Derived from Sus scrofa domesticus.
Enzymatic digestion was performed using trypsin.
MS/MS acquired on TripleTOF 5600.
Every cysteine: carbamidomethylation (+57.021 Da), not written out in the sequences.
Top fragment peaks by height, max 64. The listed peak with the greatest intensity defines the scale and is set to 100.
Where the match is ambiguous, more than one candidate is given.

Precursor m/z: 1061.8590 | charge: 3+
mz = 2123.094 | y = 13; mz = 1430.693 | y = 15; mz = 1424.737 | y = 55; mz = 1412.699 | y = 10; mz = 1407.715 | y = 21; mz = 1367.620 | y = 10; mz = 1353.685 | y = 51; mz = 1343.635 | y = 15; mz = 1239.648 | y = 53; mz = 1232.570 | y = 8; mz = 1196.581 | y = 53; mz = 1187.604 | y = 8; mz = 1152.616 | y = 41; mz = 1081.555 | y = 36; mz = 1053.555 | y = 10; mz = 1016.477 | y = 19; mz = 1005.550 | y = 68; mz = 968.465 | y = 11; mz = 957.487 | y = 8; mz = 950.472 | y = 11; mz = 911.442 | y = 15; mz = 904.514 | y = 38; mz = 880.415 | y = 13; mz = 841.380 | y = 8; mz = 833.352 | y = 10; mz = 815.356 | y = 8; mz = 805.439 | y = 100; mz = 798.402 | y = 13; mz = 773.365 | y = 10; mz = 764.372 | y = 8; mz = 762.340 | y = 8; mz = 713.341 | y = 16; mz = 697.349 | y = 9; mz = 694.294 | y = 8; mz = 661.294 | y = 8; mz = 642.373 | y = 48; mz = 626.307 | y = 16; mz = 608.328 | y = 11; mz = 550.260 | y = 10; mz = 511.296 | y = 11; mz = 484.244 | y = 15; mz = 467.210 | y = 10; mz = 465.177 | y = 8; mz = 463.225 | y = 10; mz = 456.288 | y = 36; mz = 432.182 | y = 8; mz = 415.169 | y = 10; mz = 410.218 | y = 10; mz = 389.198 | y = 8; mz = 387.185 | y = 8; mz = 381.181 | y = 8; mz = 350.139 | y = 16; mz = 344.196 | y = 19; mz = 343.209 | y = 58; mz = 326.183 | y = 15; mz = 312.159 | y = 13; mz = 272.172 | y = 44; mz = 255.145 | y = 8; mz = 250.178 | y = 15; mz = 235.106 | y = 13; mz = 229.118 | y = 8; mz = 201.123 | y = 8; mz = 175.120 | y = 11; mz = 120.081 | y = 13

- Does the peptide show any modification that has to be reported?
  Reportable modification: yes; cyclisation to pyroglutamate on the N-terminus.

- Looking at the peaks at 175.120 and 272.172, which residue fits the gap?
  That is a gap of 97.052, so it matches proline (P) (residue mass 97.053).

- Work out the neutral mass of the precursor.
  Neutral mass = 3 × (m/z − 1.00728) = 3182.555 Da.

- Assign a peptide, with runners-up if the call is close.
  (-17.03)-QKTGLDSPTGIDFSDITANSFTVYWIAPR (99%)

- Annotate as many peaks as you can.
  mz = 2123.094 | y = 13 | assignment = none; mz = 1430.693 | y = 15 | assignment = b14; mz = 1424.737 | y = 55 | assignment = y12; mz = 1412.699 | y = 10 | assignment = b26-NH3^2; mz = 1407.715 | y = 21 | assignment = y12-NH3; mz = 1367.620 | y = 10 | assignment = none; mz = 1353.685 | y = 51 | assignment = y11; mz = 1343.635 | y = 15 | assignment = b13; mz = 1239.648 | y = 53 | assignment = y10; mz = 1232.570 | y = 8 | assignment = none; mz = 1196.581 | y = 53 | assignment = b12; mz = 1187.604 | y = 8 | assignment = y21^2; mz = 1152.616 | y = 41 | assignment = y9; mz = 1081.555 | y = 36 | assignment = b11; mz = 1053.555 | y = 10 | assignment = a11; mz = 1016.477 | y = 19 | assignment = b20^2; mz = 1005.550 | y = 68 | assignment = y8; mz = 968.465 | y = 11 | assignment = b10; mz = 957.487 | y = 8 | assignment = none; mz = 950.472 | y = 11 | assignment = b10-H2O; mz = 911.442 | y = 15 | assignment = b9; mz = 904.514 | y = 38 | assignment = y7; mz = 880.415 | y = 13 | assignment = b17^2; mz = 841.380 | y = 8 | assignment = none; mz = 833.352 | y = 10 | assignment = none; mz = 815.356 | y = 8 | assignment = none; mz = 805.439 | y = 100 | assignment = y6; mz = 798.402 | y = 13 | assignment = none; mz = 773.365 | y = 10 | assignment = b15^2; mz = 764.372 | y = 8 | assignment = none; mz = 762.340 | y = 8 | assignment = none; mz = 713.341 | y = 16 | assignment = b7; mz = 697.349 | y = 9 | assignment = none; mz = 694.294 | y = 8 | assignment = none; mz = 661.294 | y = 8 | assignment = none; mz = 642.373 | y = 48 | assignment = y5; mz = 626.307 | y = 16 | assignment = b6; mz = 608.328 | y = 11 | assignment = none; mz = 550.260 | y = 10 | assignment = none; mz = 511.296 | y = 11 | assignment = b5; mz = 484.244 | y = 15 | assignment = int PTGID; mz = 467.210 | y = 10 | assignment = none; mz = 465.177 | y = 8 | assignment = none; mz = 463.225 | y = 10 | assignment = none; mz = 456.288 | y = 36 | assignment = y4; mz = 432.182 | y = 8 | assignment = none; mz = 415.169 | y = 10 | assignment = none; mz = 410.218 | y = 10 | assignment = none; mz = 389.198 | y = 8 | assignment = none; mz = 387.185 | y = 8 | assignment = int TGLD; mz = 381.181 | y = 8 | assignment = b4-NH3; mz = 350.139 | y = 16 | assignment = none; mz = 344.196 | y = 19 | assignment = none; mz = 343.209 | y = 58 | assignment = y3; mz = 326.183 | y = 15 | assignment = y3-NH3; mz = 312.159 | y = 13 | assignment = none; mz = 272.172 | y = 44 | assignment = y2; mz = 255.145 | y = 8 | assignment = y2-NH3; mz = 250.178 | y = 15 | assignment = none; mz = 235.106 | y = 13 | assignment = int FS; mz = 229.118 | y = 8 | assignment = int LD; mz = 201.123 | y = 8 | assignment = int TV; mz = 175.120 | y = 11 | assignment = y1; mz = 120.081 | y = 13 | assignment = Imm-F